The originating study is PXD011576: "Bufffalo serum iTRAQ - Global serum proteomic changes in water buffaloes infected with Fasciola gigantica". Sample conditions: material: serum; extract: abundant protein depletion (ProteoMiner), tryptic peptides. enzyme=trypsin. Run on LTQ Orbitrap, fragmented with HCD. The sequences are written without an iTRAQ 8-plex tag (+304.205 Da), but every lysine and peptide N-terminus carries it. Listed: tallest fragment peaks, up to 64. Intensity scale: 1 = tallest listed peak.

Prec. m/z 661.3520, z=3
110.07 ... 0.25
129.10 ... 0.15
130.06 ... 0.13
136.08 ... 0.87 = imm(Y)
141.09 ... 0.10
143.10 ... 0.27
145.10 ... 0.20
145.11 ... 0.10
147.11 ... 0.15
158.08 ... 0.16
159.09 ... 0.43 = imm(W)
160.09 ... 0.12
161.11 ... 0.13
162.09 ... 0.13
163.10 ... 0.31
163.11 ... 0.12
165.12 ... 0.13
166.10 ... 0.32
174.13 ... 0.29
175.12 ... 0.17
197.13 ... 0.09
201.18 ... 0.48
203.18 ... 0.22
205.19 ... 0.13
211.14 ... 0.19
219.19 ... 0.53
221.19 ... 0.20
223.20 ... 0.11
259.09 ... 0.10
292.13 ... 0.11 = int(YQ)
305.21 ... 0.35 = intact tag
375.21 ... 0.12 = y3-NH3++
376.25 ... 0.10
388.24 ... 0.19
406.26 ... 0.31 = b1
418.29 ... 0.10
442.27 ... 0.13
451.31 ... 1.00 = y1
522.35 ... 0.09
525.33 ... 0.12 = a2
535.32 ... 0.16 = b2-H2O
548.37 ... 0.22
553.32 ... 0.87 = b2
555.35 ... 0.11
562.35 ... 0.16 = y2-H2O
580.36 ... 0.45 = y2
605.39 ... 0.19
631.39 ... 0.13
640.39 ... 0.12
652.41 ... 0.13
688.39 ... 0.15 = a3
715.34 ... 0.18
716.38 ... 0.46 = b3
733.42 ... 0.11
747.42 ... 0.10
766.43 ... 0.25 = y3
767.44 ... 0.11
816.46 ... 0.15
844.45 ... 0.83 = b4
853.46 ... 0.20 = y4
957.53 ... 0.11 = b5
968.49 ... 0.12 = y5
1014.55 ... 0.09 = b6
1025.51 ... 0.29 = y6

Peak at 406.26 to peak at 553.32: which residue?
The two peaks differ by 147.06; this matches phenylalanine (F), residue mass 147.07.

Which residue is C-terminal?
Lysine, symbol K.

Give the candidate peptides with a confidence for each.
TFYQIGDSWEK 99%

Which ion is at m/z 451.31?
m/z 451.31 is labelled y1, which refers to the last residue (K), charge 1+.

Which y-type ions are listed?
y1, y2, y3, y4, y5 and y6.